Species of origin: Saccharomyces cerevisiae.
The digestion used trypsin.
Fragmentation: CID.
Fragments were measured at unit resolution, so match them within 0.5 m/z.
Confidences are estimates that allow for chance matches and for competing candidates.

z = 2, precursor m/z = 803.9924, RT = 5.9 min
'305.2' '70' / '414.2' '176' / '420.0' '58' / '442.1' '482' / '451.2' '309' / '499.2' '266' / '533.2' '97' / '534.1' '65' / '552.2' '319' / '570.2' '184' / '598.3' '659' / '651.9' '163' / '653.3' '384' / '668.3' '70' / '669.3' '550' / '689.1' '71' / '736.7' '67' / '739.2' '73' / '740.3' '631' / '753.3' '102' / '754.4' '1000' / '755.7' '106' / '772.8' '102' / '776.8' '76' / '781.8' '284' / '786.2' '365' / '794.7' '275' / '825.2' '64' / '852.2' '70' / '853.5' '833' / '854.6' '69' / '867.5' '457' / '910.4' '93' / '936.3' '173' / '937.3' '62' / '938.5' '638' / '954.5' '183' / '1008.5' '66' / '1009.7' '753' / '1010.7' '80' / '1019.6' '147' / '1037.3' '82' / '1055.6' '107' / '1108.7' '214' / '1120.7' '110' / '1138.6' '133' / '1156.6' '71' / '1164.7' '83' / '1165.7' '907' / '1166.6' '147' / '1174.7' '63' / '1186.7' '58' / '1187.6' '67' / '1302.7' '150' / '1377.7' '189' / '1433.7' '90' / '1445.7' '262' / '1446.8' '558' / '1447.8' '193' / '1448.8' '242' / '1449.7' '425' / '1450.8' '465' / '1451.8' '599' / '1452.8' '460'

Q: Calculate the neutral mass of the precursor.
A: M = (m/z − 1.00728) × 2 = 1605.970 Da.

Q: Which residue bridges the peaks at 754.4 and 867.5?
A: The distance between the peaks is 113.1, which fits the residue mass of leucine or isoleucine (L/I), 113.1.

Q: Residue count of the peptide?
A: Number of residues: 10.

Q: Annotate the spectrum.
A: 414.2 -> a(1) | 442.1 -> b(1) | 451.2 -> y(1) | 499.2 -> b(2) | 552.2 -> y(2) | 570.2 -> a(3) | 598.3 -> b(3) | 653.3 -> y(3) | 669.3 -> b(4) | 740.3 -> b(5) | 754.4 -> y(4) | 794.7 -> precursor-18^2 | 853.5 -> b(6) | 854.6 -> b(6) isotope | 867.5 -> y(5) | 938.5 -> y(6) | 954.5 -> b(7) | 1009.7 -> y(7) | 1010.7 -> y(7) isotope | 1055.6 -> b(8) | 1108.7 -> y(8) | 1138.6 -> b(9)-18 | 1156.6 -> b(9) | 1165.7 -> y(9) | 1166.6 -> y(9) isotope

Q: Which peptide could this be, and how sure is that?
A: [iTRAQ8plex]-HGVAAITTTK[iTRAQ8plex] (0.99)

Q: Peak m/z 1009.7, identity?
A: m/z 1009.7 is labelled y(7), which refers to the last 7 residues (AAITTTK), charge 1+.

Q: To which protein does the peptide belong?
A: Phospho-2-dehydro-3-deoxyheptonate aldolase, tyrosine-inhibited (ARO4, P32449), residues 230 to 239.